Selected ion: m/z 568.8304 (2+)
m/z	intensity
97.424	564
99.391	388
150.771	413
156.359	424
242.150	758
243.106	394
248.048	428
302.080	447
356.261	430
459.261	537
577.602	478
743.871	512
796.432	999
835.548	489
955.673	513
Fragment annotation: 459.261 y4+, 796.432 y7+, 242.150 b3+
Candidate: LGAVSIHGVQR
P(correct): 90%
Other possibilities: none in contention
Molecular formula: C49H85N17O14
Monoisotopic mass: 1135.6462 Da
Mass error: +0.0 ppm
Cleavages seen: 3 of 10
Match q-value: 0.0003
Protein: Mannosyl-3-phosphoglycerate synthase (mngA, A0A060HDM7)
Protein positions: 12-22
Stretches of unproven order: L1-A3, S5-H7, G8-R11

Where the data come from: Organism of origin: Nitrososphaera viennensis EN76. Conditions of this sample: strain: EN76; material: cells; treatment: copper limitation (TETA chelator); time: 13 days; extract: TRIzol protein extract. The peptides come from proteins digested with trypsin. Source instrument: Q Exactive Plus. These are deconvoluted peaks, so an ion of higher charge, the precursor included, can appear at its 1+ m/z.